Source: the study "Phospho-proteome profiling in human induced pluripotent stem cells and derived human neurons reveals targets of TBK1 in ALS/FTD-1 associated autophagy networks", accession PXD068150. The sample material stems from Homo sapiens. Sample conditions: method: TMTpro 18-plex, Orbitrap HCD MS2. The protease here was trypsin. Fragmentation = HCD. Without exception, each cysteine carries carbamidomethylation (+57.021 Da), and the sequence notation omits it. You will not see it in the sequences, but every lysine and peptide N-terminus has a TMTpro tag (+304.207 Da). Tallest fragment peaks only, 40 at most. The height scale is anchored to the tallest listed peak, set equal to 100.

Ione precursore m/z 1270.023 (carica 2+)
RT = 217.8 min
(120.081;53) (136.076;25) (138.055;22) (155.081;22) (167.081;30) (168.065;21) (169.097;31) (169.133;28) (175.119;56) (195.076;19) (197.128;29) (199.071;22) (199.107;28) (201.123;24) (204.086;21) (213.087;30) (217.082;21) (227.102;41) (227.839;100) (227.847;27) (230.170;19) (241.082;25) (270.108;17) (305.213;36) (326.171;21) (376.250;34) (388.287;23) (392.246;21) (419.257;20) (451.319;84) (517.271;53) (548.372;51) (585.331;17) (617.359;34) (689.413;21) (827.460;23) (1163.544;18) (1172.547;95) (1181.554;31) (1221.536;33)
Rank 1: NFS(+79.97)CGS(+79.97)VEFDEADLESLR
How sure: 0.50
Competing matches: NFS(+79.97)CGSVEFDEADLES(+79.97)LR (0.05); another sequence or form (0.45)
Localization is not certain.
Precursor neutral mass: 2538.031 Da
Peaks accounted for for the first candidate: imm(F) (120.08); y1 (175.12); tag ion (305.21); b1 (419.26); y5 (617.36)